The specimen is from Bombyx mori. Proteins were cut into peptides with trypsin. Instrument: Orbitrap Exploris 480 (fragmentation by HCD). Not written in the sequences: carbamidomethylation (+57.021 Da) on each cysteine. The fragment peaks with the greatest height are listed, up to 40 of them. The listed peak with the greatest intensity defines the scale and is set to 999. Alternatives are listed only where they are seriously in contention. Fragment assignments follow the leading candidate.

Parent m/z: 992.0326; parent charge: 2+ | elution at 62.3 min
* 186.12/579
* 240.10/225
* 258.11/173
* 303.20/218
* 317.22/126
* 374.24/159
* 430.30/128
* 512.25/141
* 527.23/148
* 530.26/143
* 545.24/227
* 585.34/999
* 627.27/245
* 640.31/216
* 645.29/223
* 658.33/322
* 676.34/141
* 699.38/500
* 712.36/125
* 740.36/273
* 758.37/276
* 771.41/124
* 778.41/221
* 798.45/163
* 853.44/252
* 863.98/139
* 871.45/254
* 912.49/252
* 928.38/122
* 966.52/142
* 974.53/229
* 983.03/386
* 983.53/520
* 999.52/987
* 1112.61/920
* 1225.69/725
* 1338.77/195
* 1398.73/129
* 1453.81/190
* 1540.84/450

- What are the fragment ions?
  y3 +GVK (303.20), y4 +A (374.24), y6 +PN (585.34), y7 +N (699.38), y8 +V (798.45), y9 +N (912.49), y10 +S (999.52), y11 +I (1112.61), y12 +I (1225.69), y13 +I (1338.77), y14 +D (1453.81), y15 +S (1540.84), b2 +EQ (258.11), b5 +GKS (530.26), b6 +D (645.29), b7 +I (758.37), b8 +I (871.45), b13 (1398.73), b2-H2O (240.10), b5-H2O (512.25), b6-H2O (627.27), b7-H2O (740.36), b8-H2O (853.44), b9-H2O (966.52), parent-H2O^2+ (983.03), parent-NH3^2+ (983.53), internal GK (186.12)

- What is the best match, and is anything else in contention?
  EQGKSDIIISNVNPNAGVK
Reliability: high, 99%
Also possible: none found